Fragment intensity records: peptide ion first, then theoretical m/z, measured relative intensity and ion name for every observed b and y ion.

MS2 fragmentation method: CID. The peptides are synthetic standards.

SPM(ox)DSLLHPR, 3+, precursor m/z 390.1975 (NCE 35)
136.589 1 y2²⁺
175.119 2 y1
185.092 7 b2
205.119 4 y3²⁺
261.661 2 y4²⁺
272.172 19 y2
318.203 1 y5²⁺
332.127 1 b3
361.719 100 y6²⁺
409.231 13 y3
419.233 12 y7²⁺
447.154 5 b4
449.210 9 b8²⁺
492.750 38 y8²⁺
497.737 1 b9²⁺
522.315 4 y4
534.186 2 b5
541.277 9 y9²⁺
635.399 1 y5
647.271 4 b6
722.431 1 y6
760.355 2 b7
837.458 1 y7

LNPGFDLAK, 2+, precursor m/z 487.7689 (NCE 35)
147.113 1 y1
218.150 1 y2
228.134 34 b2
297.168 1 y5²⁺
325.187 1 b3
331.234 1 y3
374.205 27 y7²⁺
382.208 1 b4
431.227 2 y8²⁺
446.261 1 y4
529.277 1 b5
593.329 1 y5
644.304 1 b6
650.351 1 y6
747.404 100 y7
757.388 1 b7
828.425 1 b8
861.446 1 y8

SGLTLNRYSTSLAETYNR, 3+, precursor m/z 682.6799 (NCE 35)
258.145 3 b3
277.140 1 y4²⁺
289.162 6 y2
359.193 3 b4
371.714 2 b7²⁺
377.180 1 y6²⁺
452.225 45 y3
453.246 15 b8²⁺
472.277 4 b5
477.238 3 y8²⁺
496.762 5 b9²⁺
527.762 5 y9²⁺
547.285 6 b10²⁺
553.273 51 y4
571.278 2 y10²⁺
586.320 4 b6
590.801 26 b11²⁺
647.344 65 b12²⁺
682.862 1 b13²⁺
730.860 4 y12²⁺
742.421 5 b7
747.383 45 b14²⁺
753.353 100 y6
787.882 8 y13²⁺
797.907 61 b15²⁺
844.424 11 y14²⁺
866.437 12 y7
879.439 8 b16²⁺
894.947 17 y15²⁺
905.484 5 b8
936.460 15 b17²⁺
951.489 4 y16²⁺
953.469 9 y8
992.516 4 b9
1054.516 3 y9
1093.564 4 b10
1141.548 2 y10
1180.596 4 b11
1293.680 3 b12
1304.612 1 y11
1364.717 1 b13

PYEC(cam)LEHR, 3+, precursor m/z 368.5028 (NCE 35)
156.593 9 y2²⁺
175.119 9 y1
221.114 2 y3²⁺
261.123 9 b2
277.656 4 y4²⁺
312.178 42 y2
357.671 12 y5²⁺
390.166 4 b3
422.193 27 y6²⁺
441.220 32 y3
465.195 4 b7²⁺
503.724 100 y7²⁺
550.197 30 b4
554.305 5 y4
663.281 8 b5
714.335 7 y5
792.323 2 b6
843.378 1 y6

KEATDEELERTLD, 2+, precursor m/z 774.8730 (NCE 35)
247.129 1 y2
258.145 5 b2
329.182 4 b3
348.177 1 y3
430.230 3 b4
438.227 1 y7²⁺
502.748 1 y8²⁺
504.278 27 y4
523.238 1 b9²⁺
545.257 27 b5
560.262 1 y9²⁺
601.288 17 b10²⁺
610.786 4 y10²⁺
633.320 22 y5
646.304 3 y11²⁺
651.812 25 b11²⁺
674.299 9 b6
708.354 100 b12²⁺
710.826 6 y12²⁺
746.404 31 y6
803.342 11 b7
875.447 21 y7
916.426 11 b8
1004.490 55 y8
1045.468 19 b9
1119.516 25 y9
1201.570 5 b10
1220.564 22 y10
1291.601 49 y11
1302.617 2 b11
1415.701 1 b12
1420.644 32 y12

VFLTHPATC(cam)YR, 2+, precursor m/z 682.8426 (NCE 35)
247.144 5 b2
299.671 1 b5²⁺
335.652 1 y5²⁺
338.182 1 y2
348.197 1 b6²⁺
360.228 2 b3
383.716 1 b7²⁺
384.179 2 y6²⁺
434.240 1 b8²⁺
452.708 9 y7²⁺
461.276 4 b4
498.213 2 y3
503.232 6 y8²⁺
514.255 1 b9²⁺
559.774 17 y9²⁺
598.335 25 b5
599.261 9 y4
633.308 9 y10²⁺
670.298 4 y5
695.388 1 b6
767.350 100 y6
867.472 1 b8
904.409 21 y7
1005.457 11 y8
1027.503 1 b9
1118.541 5 y9
1190.566 2 b10
1265.609 1 y10